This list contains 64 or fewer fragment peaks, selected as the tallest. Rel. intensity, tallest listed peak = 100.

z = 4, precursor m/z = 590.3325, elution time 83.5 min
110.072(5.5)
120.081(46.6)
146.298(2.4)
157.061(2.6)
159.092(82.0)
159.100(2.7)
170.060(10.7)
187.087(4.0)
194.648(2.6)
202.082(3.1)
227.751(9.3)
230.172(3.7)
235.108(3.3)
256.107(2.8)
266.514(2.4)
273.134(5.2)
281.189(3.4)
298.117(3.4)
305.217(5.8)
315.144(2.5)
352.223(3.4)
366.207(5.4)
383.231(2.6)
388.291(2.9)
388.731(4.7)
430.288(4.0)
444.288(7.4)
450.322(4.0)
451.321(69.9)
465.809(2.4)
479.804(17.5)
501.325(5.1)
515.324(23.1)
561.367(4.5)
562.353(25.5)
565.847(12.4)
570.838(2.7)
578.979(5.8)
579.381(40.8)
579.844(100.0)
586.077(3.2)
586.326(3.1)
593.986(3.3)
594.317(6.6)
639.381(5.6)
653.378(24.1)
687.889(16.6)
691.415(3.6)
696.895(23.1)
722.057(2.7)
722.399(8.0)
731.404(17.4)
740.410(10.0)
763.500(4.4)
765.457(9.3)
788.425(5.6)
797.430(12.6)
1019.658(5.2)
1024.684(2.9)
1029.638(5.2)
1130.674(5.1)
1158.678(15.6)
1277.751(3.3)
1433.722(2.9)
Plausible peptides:
1. (tmtpro)-RLEALAAEFSSNWQK(tmtpro): 0.99
Mass error: +0.9 ppm | Source protein: SUN domain-containing protein 2 (SUN2, Q9UH99) | Location: 286-300 | Precursor neutral mass: 2357.301 Da | Order not fixed by the main ion series: R1-E3, A4-L5
Fragment ions: F immonium 120.081, W immonium 159.092, SN internal 202.082, FS internal 235.108, cleaved tag 305.217, WQ internal 315.144, b3++ 352.223, y3++ 383.231, b5++ 444.288, y1 451.321, b6++ 479.804, b7++ 515.324, y2-H2O 561.367, y2-NH3 562.353, b8-H2O++ 570.838, y2 579.381, b8++ 579.844, p-NH3++++ 586.077, p-NH3++++ iso1 586.326, b9++ 653.378, b10-H2O++ 687.889, b10++ 696.895, b11-H2O++ 731.404, b11++ 740.410, y3 765.457, b12-H2O++ 788.425, b12++ 797.430, b7 1029.638, b8 1158.678

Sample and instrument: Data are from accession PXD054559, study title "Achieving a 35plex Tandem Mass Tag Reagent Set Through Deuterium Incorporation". The sample derives from Homo sapiens. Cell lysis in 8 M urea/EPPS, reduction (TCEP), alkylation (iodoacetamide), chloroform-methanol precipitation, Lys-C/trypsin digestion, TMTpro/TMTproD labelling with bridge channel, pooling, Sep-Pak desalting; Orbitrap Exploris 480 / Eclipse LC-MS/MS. Sample conditions: material: cells. The peptides result from digestion with trypsin. The experiment used HCD for fragmentation.